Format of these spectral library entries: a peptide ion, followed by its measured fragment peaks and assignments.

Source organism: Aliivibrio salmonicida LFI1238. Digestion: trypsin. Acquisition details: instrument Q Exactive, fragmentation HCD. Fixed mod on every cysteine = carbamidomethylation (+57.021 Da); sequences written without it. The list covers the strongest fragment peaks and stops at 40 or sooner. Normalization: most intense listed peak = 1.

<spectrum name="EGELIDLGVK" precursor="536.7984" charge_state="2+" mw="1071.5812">
<mz>757.48 644.40 593.34 531.31 446.27 416.29 411.19 399.22 385.21 383.19 365.18 316.11 303.20 299.06 298.10 286.14 270.11 246.18 243.13 229.12 201.12 199.18 197.13 187.07 175.12 169.06 159.08 147.11 143.12 143.08 141.07 136.08 130.09 130.05 129.10 120.08 102.06 86.10 84.08 84.04</mz>
<intensity>0.059 0.186 0.027 0.288 0.033 0.166 0.067 0.027 0.034 0.059 0.114 0.054 0.131 0.058 0.143 0.088 0.059 0.040 0.025 0.044 0.029 0.056 0.065 0.092 0.043 0.164 0.054 0.164 0.029 0.027 0.060 0.043 0.075 0.106 0.115 0.174 0.287 1.000 0.072 0.139</intensity>
<ion>"y7" "y6" "" "y5" "" "y4" "b4-18" "int. IDLG" "int. DLGV" "" "" "b3" "y3" "" "b3-18" "int. DLG" "" "y2" "int. EL" "int. ID" "int. ID-28" "" "" "b2" "" "b2-18" "a2" "y1" "" "" "" "" "y1-17" "" "y1-18" "" "a1" "Imm-L/I" "Imm-K-17" "Imm-E-18"</ion>
</spectrum>
Confidence: secure, 99%

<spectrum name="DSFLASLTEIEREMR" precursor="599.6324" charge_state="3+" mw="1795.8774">
<mz>1046.49 1001.64 872.60 871.60 797.92 724.38 671.48 667.84 632.32 588.81 558.40 459.33 388.29 350.13 332.12 320.12 306.16 284.20 275.21 263.10 244.09 242.19 235.11 233.16 217.10 215.10 213.16 203.07 201.12 187.11 185.13 175.12 175.07 173.13 169.10 157.13 147.11 143.12 130.09 129.10</mz>
<intensity>0.093 0.100 0.190 0.158 0.169 0.525 0.197 1.000 0.454 0.099 0.232 0.234 0.106 0.143 0.419 0.097 0.398 0.136 0.207 0.228 0.124 0.157 0.598 0.193 0.111 0.350 0.088 0.123 0.121 0.348 0.092 0.208 0.167 0.199 0.330 0.090 0.141 0.093 0.093 0.693</intensity>
<ion>"y8-17" "" "" "" "y13(2+)" "y12(2+)" "" "y11(2+)" "y10(2+)" "y9(2+)" "" "" "" "b3" "b3-18" "" "y2" "" "" "" "" "" "" "" "" "" "" "b2" "" "" "" "y1" "a2" "" "" "" "" "" "" ""</ion>
</spectrum>
Confidence: secure, 99%

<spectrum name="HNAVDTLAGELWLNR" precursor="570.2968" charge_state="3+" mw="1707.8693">
<mz>1008.47 958.51 912.51 887.47 751.37 701.41 638.29 620.28 600.38 588.32 543.32 537.24 472.32 456.76 422.21 402.25 289.16 274.10 272.13 258.11 252.11 244.09 233.16 227.18 216.10 201.12 199.18 199.11 197.13 187.07 175.12 173.13 170.06 159.09 159.08 147.11 136.08 130.07 129.10 120.08</mz>
<intensity>0.149 0.281 0.297 0.473 0.215 0.381 0.440 0.369 0.125 0.707 0.178 0.245 0.173 0.194 0.150 0.452 0.206 0.125 0.155 0.113 0.185 0.121 0.179 0.132 0.112 0.127 0.211 0.114 0.127 0.270 0.539 0.144 0.157 0.522 0.140 0.151 0.650 0.306 0.301 1.000</intensity>
<ion>"b10" "y8" "" "y7" "b7" "y5" "b6" "b6-18" "" "y4" "" "b5" "" "" "b4" "y3" "y2" "" "y2-17" "int. AGE" "b2" "" "" "" "" "" "" "" "" "int. GE" "y1" "" "" "Imm-W" "int. GE-28" "" "" "" "" ""</ion>
</spectrum>
Confidence: secure, 99%

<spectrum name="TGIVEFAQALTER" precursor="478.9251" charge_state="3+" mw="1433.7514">
<mz>788.42 717.39 700.36 647.34 589.33 518.29 500.27 405.21 388.18 376.19 371.23 350.19 304.16 272.16 249.12 231.10 229.12 215.14 213.16 201.12 200.10 197.13 191.12 185.16 185.13 177.10 175.12 159.08 158.09 157.13 143.12 136.08 131.08 130.07 129.10 129.07 120.08 116.07 102.06 101.07</mz>
<intensity>0.088 0.263 0.253 0.117 0.719 0.529 0.134 0.602 0.069 0.068 0.094 0.147 0.122 0.273 0.078 0.079 0.195 0.093 0.059 0.118 0.160 0.134 0.059 0.128 0.059 0.073 0.517 0.140 0.087 0.099 0.065 0.115 0.073 0.110 0.072 0.088 1.000 0.058 0.062 0.349</intensity>
<ion>"y7" "y6" "b7-18" "b6" "y5" "y4" "b5" "y3" "y3-17" "int. VEF" "b4" "y6-18(2+)" "y2" "b3" "" "int. TE" "int. VE" "int. LT" "int. IV" "int. VE-28" "int. AQ" "int. LT-18" "" "int. IV-28" "int. AL" "" "y1" "b2" "y1-17" "int. AL-28" "" "" "a2" "" "" "" "Imm-F" "" "Imm-E" "Imm-Q"</ion>
</spectrum>
Confidence: secure, 99%